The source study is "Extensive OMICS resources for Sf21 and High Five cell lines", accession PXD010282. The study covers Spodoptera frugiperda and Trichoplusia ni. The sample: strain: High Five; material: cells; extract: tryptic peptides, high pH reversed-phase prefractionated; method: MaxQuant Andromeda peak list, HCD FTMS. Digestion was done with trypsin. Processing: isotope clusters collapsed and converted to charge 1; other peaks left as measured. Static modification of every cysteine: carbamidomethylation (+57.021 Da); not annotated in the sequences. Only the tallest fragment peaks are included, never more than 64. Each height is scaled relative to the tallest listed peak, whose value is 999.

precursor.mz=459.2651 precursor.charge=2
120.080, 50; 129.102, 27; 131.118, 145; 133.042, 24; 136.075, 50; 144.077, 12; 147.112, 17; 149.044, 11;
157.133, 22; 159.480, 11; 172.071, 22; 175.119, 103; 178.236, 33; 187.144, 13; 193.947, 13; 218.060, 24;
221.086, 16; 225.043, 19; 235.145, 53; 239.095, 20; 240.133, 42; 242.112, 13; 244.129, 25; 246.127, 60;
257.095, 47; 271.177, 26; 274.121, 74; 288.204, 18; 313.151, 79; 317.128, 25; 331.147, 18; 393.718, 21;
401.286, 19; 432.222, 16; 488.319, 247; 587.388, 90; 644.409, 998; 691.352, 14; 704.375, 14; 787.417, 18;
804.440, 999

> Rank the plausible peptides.
ICGVSILR [very high, 99%]

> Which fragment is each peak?
- 133.042: C(cam) immonium
- 175.119: y1
- 218.060: CG internal
- 244.129: GVS internal
- 246.127: a2
- 271.177: y2-NH3
- 274.121: b2
- 288.204: y2
- 317.128: CGV internal
- 331.147: b3
- 393.718: y7-H2O(2+)
- 401.286: y3
- 488.319: y4
- 587.388: y5
- 644.409: y6
- 787.417: y7-NH3
- 804.440: y7

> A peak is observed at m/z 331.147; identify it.
The peak at m/z 331.147 is the ion b3, which here means the first 3 residues (ICG), charge 1+.